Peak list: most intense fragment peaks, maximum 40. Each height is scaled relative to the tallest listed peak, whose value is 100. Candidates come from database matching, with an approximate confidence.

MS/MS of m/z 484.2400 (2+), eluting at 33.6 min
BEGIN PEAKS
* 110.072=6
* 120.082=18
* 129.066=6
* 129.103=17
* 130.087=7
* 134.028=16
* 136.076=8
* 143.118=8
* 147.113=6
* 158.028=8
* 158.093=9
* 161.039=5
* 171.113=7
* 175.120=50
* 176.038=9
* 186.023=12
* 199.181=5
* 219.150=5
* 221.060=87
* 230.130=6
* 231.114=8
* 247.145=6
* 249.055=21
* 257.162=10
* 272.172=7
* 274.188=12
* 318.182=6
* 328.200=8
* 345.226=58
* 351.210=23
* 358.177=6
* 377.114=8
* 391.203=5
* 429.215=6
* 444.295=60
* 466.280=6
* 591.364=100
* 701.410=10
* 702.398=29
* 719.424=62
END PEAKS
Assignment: SC(+57.02)QFVAVR with an M+1 precursor (highly likely)
Elemental formula: C41H67N13O12S | Monoisotopic mass: 965.4753 Da | Source protein: Bifunctional glutamate/proline--tRNA ligase (EPRS1, P07814) | Species: Homo sapiens | Observed mass: 966.465 Da (M+1 peak) | Order not shown by the fragments: S1-C2
Marked peaks:
BEGIN PEAKS
* 110.072=6 <?>
* 120.082=18 <imm. F>
* 129.066=6 <?>
* 129.103=17 <?>
* 130.087=7 <?>
* 134.028=16 <?>
* 136.076=8 <?>
* 143.118=8 <VA-CO internal>
* 147.113=6 <?>
* 158.028=8 <?>
* 158.093=9 <y1-NH3>
* 161.039=5 <?>
* 171.113=7 <VA internal>
* 175.120=50 <y1>
* 176.038=9 <?>
* 186.023=12 <?>
* 199.181=5 <?>
* 219.150=5 <FV-CO internal>
* 221.060=87 <?>
* 230.130=6 <?>
* 231.114=8 <?>
* 247.145=6 <FV internal>
* 249.055=21 <?>
* 257.162=10 <y2-NH3>
* 272.172=7 <?>
* 274.188=12 <y2>
* 318.182=6 <FVA internal>
* 328.200=8 <y3-NH3>
* 345.226=58 <y3>
* 351.210=23 <?>
* 358.177=6 <?>
* 377.114=8 <?>
* 391.203=5 <?>
* 429.215=6 <?>
* 444.295=60 <y4>
* 466.280=6 <?>
* 591.364=100 <y5>
* 701.410=10 <?>
* 702.398=29 <y6-NH3>
* 719.424=62 <y6>
END PEAKS

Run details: Origin (species): Homo sapiens. Proteolysis: trypsin. Fragmentation: HCD.